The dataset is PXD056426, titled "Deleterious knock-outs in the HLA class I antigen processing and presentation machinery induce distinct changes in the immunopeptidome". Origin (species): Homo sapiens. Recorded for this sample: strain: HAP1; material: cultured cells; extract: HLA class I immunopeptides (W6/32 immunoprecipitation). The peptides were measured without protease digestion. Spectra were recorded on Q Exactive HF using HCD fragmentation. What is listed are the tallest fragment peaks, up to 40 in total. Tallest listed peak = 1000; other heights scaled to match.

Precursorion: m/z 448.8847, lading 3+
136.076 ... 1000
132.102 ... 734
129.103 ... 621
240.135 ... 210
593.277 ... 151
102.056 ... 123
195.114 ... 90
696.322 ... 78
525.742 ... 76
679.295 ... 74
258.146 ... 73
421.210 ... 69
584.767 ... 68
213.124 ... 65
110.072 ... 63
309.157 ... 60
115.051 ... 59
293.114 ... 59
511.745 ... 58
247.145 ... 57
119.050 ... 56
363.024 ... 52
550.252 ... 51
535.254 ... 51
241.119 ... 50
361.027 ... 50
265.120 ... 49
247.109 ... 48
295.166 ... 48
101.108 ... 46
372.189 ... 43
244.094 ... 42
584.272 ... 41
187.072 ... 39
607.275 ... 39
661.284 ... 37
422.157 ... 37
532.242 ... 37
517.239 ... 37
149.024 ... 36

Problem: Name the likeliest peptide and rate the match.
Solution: KEYEEKGGEYL
P(correct): 99%

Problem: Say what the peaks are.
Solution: 132.10 y1, 295.17 y2, 258.15 b2, 421.21 b3, 550.25 b4, 679.30 b5, 525.74 b9 2+, 607.28 b10 2+, 240.14 b2-H2O, 241.12 b2-NH3, 532.24 b4-H2O, 661.28 b5-H2O, 101.11 a1, 115.05 internal GG, 187.07 internal GE, 244.09 internal GGE, 265.12 internal EY-CO, 293.11 internal EY, 372.19 internal EKGG, 422.16 internal EYE, 102.06 E immonium, 136.08 Y immonium

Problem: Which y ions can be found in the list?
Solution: y1 and y2.

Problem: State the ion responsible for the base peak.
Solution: The peak at m/z 136.076 comes from Y immonium, that is, the immonium ion of tyrosine.

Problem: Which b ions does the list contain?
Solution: b2, b3, b4, b5, b9 and b10.